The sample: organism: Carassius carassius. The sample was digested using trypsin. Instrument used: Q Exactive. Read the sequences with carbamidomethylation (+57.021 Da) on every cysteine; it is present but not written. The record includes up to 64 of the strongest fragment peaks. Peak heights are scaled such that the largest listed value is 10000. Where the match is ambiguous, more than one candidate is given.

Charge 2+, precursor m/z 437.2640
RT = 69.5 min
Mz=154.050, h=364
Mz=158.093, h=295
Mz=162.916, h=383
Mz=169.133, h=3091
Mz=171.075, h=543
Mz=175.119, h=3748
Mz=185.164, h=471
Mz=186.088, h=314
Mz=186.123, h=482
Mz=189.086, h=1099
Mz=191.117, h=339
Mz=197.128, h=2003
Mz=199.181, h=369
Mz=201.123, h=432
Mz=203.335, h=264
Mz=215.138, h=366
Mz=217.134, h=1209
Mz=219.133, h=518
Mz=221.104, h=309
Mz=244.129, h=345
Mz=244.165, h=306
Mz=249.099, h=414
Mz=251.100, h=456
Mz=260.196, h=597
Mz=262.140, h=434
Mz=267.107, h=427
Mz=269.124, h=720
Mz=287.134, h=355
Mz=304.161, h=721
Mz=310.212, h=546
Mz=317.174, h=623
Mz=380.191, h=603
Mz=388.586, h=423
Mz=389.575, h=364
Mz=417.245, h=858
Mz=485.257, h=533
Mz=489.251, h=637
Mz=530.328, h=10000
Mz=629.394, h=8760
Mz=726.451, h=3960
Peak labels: 175.119 y1 +R | 304.161 y2 +E | 417.245 y3 +L | 530.328 y4 +L | 629.394 y5 +V | 726.451 y6 +P | 158.093 y1-NH3 | 287.134 y2-NH3 | 217.134 a2 | 169.133 int. PV-CO | 197.128 int. PV | 310.212 int. PVL
Match: FPVLLER
Assignment confidence: 0.99
Modified residues: none
Formula: C42H68N10O10
Calculated monoisotopic mass: 872.5120 Da
Precursor error: +1.7 ppm
Intensity explained: 73%
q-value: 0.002
Measured neutral mass: 872.513 Da